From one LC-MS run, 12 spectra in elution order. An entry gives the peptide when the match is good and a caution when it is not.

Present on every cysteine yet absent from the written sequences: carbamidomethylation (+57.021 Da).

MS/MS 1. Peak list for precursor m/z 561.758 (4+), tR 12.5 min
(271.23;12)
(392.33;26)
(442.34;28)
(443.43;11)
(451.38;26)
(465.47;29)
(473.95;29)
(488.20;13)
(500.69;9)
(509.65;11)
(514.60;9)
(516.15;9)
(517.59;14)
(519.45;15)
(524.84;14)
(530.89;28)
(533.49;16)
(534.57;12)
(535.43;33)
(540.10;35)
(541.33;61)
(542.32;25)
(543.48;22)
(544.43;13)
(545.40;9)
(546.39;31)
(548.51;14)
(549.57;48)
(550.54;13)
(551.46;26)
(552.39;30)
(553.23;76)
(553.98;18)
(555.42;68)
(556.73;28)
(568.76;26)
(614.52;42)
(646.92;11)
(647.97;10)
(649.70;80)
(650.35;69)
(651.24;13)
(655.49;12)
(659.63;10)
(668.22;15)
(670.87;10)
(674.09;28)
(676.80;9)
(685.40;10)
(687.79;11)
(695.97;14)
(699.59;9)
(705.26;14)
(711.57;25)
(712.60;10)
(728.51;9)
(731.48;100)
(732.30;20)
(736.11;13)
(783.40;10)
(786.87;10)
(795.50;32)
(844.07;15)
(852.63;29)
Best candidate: RVDAVNQYANECAEENHPK (probable)
Molecular formula: C92H142N30O34S; Calculated mass: 2243.0025 Da; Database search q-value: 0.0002; Protein's organism: Equus caballus; Order taken from the database: R1-A4, N10-K19
Peak assignments: [(614.52, "y10^2"), (649.70, "y11^2"), (731.48, "y12^2"), (795.50, "y13^2"), (852.63, "y14^2"), (442.34, "b4"), (541.33, "b5"), (271.23, "b5^2"), (655.49, "b6"), (783.40, "b7"), (392.33, "b7^2"), (473.95, "b8^2"), (443.43, "b4 13C"), (542.32, "b5 13C")]

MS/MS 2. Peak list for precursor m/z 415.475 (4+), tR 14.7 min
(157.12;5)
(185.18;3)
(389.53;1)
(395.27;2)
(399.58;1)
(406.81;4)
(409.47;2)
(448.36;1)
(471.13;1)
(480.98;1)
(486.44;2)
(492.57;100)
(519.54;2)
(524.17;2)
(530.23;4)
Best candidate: AITHM[Oxidation]EGDKLVSTIK (probable)
Molecular formula: C71H123N19O24S; Calculated mass: 1657.8709 Da; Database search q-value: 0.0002; Protein's organism: Equus caballus; Order taken from the database: A1-I2, T3-K15
Peak assignments: [(492.57, "y13^3"), (185.18, "b2"), (157.12, "a2")]

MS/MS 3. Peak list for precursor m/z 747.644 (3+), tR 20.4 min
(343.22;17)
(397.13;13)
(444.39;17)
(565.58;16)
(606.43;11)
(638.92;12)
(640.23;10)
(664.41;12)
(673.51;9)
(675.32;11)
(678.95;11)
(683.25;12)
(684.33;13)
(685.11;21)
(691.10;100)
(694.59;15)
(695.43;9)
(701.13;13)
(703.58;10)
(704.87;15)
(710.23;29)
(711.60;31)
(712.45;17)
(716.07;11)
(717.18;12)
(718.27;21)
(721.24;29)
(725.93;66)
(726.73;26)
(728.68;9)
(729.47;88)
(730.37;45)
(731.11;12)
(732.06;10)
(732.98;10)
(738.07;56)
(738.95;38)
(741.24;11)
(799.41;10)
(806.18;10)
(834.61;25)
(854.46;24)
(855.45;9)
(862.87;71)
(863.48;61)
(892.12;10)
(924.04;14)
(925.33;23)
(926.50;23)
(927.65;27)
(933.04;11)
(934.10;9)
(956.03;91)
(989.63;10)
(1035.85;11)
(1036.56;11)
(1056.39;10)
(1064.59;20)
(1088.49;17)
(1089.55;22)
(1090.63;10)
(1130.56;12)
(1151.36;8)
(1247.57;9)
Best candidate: LGCGEGGCGACTVM[Oxidation]FSKYDR (probable)
Molecular formula: C90H141N27O32S4; Calculated mass: 2239.9119 Da; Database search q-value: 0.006; Order taken from the database: G9-V13, M14-R20
Peak assignments: [(725.93, "y12^2"), (806.18, "y13^2"), (834.61, "y14^2"), (862.87, "y15^2"), (927.65, "y16^2"), (956.03, "y17^2"), (1035.85, "y18^2"), (691.10, "y18^3"), (1064.59, "y19^2"), (710.23, "y19^3"), (640.23, "b13^2")]

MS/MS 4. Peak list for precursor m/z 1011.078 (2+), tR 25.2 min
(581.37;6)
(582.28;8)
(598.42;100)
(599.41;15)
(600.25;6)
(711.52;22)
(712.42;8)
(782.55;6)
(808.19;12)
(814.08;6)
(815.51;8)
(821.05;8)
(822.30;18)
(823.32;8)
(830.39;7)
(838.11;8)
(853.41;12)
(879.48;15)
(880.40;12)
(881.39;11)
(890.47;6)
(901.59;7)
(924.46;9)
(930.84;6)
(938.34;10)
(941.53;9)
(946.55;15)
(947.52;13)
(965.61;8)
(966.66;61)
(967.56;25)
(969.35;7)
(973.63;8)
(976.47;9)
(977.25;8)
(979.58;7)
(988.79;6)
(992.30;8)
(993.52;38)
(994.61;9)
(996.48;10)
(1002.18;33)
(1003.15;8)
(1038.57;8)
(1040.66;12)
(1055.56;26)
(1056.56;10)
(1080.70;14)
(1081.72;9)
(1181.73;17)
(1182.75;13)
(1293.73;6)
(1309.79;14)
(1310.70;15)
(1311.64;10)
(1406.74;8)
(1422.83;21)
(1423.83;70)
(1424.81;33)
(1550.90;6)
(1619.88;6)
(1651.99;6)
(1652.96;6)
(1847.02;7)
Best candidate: KIQTQLQTNPSAIPVINR (confident)
Molecular formula: C88H153N27O27; Calculated mass: 2020.1429 Da; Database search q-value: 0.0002; Protein's organism: Equus caballus; Order taken from the database: K1-I2, P10-S11, P14-V15, I16-N17
Peak assignments: [(598.42, "y5"), (711.52, "y6"), (782.55, "y7"), (966.66, "y9"), (1080.70, "y10"), (1181.73, "y11"), (1309.79, "y12"), (1422.83, "y13"), (1550.90, "y14"), (1651.99, "y15"), (890.47, "y16^2"), (599.41, "b5"), (941.53, "b8"), (1055.56, "b9"), (1310.70, "b12"), (1423.83, "b13"), (1619.88, "b15"), (1847.02, "b17"), (1038.57, "b9-NH3"), (1293.73, "b12-NH3"), (1406.74, "b13-NH3"), (582.28, "b5-NH3 or y11-H2O^2"), (924.46, "b8-NH3 or b17^2"), (1002.18, "parent-H2O^2"), (600.25, "b5 13C"), (967.56, "y9 13C"), (1056.56, "b9 13C"), (1081.72, "y10 13C"), (1182.75, "y11 13C"), (1311.64, "b12 13C"), (1424.81, "b13 13C"), (1652.96, "y15 13C")]

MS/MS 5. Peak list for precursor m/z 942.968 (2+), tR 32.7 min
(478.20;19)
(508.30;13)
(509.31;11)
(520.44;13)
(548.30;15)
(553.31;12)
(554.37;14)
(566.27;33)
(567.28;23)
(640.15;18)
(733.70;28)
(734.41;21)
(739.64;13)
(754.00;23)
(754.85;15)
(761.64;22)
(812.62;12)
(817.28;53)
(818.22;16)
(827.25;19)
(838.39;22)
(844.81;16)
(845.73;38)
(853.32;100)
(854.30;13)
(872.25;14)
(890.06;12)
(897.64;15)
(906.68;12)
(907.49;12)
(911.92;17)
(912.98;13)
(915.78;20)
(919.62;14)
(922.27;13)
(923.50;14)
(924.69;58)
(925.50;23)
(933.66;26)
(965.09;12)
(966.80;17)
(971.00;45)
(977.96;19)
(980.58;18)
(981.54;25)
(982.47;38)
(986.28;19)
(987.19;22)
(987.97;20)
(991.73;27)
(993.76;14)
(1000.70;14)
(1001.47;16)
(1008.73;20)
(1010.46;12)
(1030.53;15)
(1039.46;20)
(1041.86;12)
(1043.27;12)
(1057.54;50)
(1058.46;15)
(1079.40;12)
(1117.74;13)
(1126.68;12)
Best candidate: no confident match

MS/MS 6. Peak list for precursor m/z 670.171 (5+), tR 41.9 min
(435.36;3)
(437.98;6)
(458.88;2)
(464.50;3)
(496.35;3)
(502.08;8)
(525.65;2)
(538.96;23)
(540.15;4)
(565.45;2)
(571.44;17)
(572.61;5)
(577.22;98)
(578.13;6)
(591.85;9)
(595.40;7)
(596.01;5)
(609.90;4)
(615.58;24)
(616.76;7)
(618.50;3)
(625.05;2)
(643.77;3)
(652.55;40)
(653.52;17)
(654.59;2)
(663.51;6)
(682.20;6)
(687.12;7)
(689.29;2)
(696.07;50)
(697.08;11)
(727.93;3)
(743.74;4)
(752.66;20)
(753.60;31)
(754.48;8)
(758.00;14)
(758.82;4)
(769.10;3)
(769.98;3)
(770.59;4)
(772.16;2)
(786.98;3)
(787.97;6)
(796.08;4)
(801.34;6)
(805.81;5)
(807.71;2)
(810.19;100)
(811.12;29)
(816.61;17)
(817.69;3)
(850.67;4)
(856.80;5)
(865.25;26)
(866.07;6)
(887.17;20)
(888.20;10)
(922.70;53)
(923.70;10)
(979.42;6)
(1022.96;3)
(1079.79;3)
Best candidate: KVGDALTLAVGHLDDLPGALSNLSDLHAHKLR (probable)
Molecular formula: C147H244N44O45; Calculated mass: 3345.8157 Da; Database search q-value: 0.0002; Order taken from the database: K1-D15, L20-S21, N22-L23, S24-R32
Peak assignments: [(538.96, "y9^2"), (652.55, "y11^2"), (752.66, "y13^2"), (816.61, "y15^2"), (865.25, "y16^2"), (577.22, "y16^3"), (753.60, "b15^2"), (810.19, "b16^2"), (887.17, "b18^2"), (591.85, "b18^3"), (922.70, "b19^2"), (615.58, "b19^3"), (758.00, "b23^3"), (696.07, "b14^2 or y12^2")]

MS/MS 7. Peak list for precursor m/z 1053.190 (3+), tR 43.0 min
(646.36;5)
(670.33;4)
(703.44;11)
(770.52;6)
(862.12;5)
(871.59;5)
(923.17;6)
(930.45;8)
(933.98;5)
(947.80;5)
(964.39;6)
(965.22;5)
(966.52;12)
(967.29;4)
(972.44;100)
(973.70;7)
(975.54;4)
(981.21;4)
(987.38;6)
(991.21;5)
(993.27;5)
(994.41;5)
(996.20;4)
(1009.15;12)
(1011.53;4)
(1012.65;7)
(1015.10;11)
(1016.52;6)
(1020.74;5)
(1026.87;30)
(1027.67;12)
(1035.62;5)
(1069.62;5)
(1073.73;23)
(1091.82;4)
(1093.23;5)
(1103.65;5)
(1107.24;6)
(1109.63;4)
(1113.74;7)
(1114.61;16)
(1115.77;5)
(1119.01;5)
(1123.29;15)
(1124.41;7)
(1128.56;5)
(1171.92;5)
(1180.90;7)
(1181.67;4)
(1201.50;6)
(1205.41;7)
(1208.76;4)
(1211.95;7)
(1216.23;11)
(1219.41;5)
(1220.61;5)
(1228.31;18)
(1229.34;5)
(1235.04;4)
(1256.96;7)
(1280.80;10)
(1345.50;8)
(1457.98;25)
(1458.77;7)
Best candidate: DQPQEEADVGPAVHHVYELINLGPSSISR (probable)
Molecular formula: C137H213N39O47; Calculated mass: 3156.5476 Da; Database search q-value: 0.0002; Protein's organism: Equus caballus; Order taken from the database: P3-Q4, P11-I20, N21-L22, P24-R29
Peak assignments: [(646.36, "y6"), (703.44, "y7"), (930.45, "y9"), (1073.73, "y20^2"), (1123.29, "y21^2"), (1180.90, "y22^2"), (1216.23, "y23^2"), (1280.80, "y24^2"), (1345.50, "y25^2"), (1457.98, "y27^2"), (972.44, "y27^3"), (1015.10, "y28^3"), (1069.62, "b10"), (1228.31, "b22^2"), (1009.15, "y28-H2O^3"), (966.52, "b27^3 or y27-H2O^3")]

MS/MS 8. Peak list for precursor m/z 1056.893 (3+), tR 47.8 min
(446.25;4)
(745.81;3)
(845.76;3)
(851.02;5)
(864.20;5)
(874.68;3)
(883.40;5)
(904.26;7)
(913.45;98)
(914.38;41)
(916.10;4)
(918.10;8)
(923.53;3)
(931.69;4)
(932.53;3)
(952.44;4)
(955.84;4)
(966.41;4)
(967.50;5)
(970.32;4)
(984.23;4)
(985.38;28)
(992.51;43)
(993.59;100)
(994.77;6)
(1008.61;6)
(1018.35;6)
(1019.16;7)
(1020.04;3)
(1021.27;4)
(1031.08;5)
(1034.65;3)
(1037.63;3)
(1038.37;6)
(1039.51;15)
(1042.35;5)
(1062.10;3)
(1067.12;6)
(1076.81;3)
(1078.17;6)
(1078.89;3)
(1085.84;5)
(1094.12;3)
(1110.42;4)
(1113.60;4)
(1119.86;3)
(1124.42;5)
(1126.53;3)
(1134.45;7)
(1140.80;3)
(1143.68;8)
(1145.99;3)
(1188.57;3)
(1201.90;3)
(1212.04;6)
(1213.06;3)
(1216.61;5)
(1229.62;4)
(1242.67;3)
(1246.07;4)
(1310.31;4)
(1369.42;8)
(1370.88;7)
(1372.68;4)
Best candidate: unidentified

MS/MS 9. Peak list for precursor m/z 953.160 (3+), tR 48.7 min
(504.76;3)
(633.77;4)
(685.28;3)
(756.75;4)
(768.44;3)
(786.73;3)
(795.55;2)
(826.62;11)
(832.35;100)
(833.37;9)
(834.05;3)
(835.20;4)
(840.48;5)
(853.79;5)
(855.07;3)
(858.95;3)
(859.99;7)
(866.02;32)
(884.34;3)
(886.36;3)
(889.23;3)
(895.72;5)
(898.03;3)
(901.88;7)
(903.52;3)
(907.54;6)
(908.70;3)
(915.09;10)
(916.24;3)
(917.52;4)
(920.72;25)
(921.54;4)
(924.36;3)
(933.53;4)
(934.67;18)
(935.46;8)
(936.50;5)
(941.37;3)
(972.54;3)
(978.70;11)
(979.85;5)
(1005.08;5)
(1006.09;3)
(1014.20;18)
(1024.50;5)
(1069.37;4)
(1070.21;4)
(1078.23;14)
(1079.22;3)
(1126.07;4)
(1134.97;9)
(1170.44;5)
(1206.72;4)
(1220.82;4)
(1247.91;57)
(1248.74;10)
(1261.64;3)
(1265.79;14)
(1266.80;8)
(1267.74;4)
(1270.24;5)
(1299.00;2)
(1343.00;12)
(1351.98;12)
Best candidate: DFTPELQASYQKVVAGVANALAHKYH (probable)
Molecular formula: C130H197N35O38; Calculated mass: 2856.4559 Da; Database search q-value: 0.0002; Protein's organism: Equus caballus; Order taken from the database: P4-E5, S9-V17, A18-A20, L21-K24
Peak assignments: [(768.44, "y6"), (1024.50, "y9"), (978.70, "y18^2"), (1014.20, "y19^2"), (1078.23, "y20^2"), (1134.97, "y21^2"), (1247.91, "y23^2"), (832.35, "y23^3"), (866.02, "y24^3"), (915.09, "y25^3"), (917.52, "b17^2"), (1270.24, "b24^2"), (1351.98, "b25^2"), (685.28, "b6-H2O")]

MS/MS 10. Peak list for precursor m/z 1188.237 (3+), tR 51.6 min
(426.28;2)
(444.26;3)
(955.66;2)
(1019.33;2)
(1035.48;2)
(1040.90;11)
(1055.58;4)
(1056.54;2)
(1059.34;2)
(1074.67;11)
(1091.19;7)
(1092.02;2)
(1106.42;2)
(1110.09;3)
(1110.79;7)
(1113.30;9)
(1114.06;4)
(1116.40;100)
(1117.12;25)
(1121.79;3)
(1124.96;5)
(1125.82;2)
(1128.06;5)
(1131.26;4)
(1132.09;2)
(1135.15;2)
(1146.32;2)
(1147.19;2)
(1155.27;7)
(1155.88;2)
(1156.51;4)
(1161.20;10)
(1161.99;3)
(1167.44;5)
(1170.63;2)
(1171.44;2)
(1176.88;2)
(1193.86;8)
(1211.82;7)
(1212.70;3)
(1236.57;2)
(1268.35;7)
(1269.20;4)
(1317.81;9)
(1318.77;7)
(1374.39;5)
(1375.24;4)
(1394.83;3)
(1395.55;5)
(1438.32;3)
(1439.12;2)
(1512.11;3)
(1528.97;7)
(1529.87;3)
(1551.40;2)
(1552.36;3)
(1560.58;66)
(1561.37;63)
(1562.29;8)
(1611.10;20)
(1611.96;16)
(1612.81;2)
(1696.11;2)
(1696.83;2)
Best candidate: ATGLTPFQIVLLQASLEDEM[Oxidation]GNM[Oxidation]FHSQAYYR (probable)
Molecular formula: C158H240N40O50S2; Calculated mass: 3561.6908 Da; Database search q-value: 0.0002; Protein's organism: Equus caballus; Order taken from the database: A1-T2, G3-L4, P6-F7, S15-L16, E17-G21, N22-R31
Peak assignments: [(955.66, "y15^2"), (1055.58, "y17^2"), (1091.19, "y18^2"), (1155.27, "y19^2"), (1211.82, "y20^2"), (1268.35, "y21^2"), (1317.81, "y22^2"), (1374.39, "y23^2"), (1438.32, "y24^2"), (1560.58, "y26^2"), (1040.90, "y26^3"), (1611.10, "y27^2"), (1074.67, "y27^3"), (1696.11, "y29^2"), (444.26, "b5"), (1116.40, "b21^2"), (426.28, "b5-H2O")]

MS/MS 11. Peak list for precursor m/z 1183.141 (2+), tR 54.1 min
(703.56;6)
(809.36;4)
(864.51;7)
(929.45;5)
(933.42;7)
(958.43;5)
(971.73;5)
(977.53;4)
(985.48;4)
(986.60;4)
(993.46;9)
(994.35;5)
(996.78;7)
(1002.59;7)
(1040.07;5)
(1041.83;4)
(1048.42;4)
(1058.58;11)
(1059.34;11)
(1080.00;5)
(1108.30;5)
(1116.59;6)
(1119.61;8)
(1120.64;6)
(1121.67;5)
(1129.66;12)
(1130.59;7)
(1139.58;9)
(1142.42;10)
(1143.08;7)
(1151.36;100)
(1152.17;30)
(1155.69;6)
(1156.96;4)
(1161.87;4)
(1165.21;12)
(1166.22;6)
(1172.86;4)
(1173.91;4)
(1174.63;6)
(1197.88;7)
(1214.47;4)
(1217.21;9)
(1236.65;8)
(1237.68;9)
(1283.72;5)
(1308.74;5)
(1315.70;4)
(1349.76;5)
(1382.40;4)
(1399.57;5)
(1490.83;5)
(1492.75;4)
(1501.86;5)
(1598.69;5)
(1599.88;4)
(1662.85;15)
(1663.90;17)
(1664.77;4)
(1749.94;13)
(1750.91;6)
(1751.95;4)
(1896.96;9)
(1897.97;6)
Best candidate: KNLIFSPESISTALAM[Oxidation]LSLGTR (probable)
Molecular formula: C104H177N27O33S; Calculated mass: 2364.2723 Da; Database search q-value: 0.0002; Order taken from the database: K1-I4, P7-E8, S11-A13, A15-R22
Peak assignments: [(864.51, "y8"), (977.53, "y9"), (1236.65, "y12"), (1349.76, "y13"), (1662.85, "y16"), (1749.94, "y17"), (1896.96, "y18"), (703.56, "b6"), (929.45, "b8"), (1129.66, "b10"), (1501.86, "b14"), (1130.59, "b10 13C"), (1663.90, "y16 13C"), (1750.91, "y17 13C"), (1897.97, "y18 13C")]

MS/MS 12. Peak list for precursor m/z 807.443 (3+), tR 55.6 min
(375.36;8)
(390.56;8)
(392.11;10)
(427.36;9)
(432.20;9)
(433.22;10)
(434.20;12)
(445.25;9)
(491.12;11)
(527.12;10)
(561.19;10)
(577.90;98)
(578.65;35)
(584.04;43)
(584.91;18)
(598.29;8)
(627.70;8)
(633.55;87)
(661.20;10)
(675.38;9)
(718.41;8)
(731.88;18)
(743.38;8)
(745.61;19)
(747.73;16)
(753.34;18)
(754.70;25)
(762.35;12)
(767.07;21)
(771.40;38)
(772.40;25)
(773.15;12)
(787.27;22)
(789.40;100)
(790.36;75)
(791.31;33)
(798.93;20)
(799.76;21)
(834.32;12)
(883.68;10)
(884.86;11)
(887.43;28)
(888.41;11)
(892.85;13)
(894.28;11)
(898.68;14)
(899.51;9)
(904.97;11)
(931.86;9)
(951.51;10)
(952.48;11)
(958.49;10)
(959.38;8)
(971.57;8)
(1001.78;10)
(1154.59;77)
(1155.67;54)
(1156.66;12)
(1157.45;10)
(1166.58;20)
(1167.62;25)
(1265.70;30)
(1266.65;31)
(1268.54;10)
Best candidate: unassigned

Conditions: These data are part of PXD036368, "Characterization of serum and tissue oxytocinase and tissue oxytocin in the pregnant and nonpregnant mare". Sample organism: Equus caballus. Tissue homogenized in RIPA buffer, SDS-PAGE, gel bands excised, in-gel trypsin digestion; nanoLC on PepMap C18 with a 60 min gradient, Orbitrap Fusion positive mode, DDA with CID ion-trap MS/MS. Enzymatic digestion was performed using trypsin. Data acquired on Orbitrap Fusion. Fragment m/z values are accurate only to about 0.5.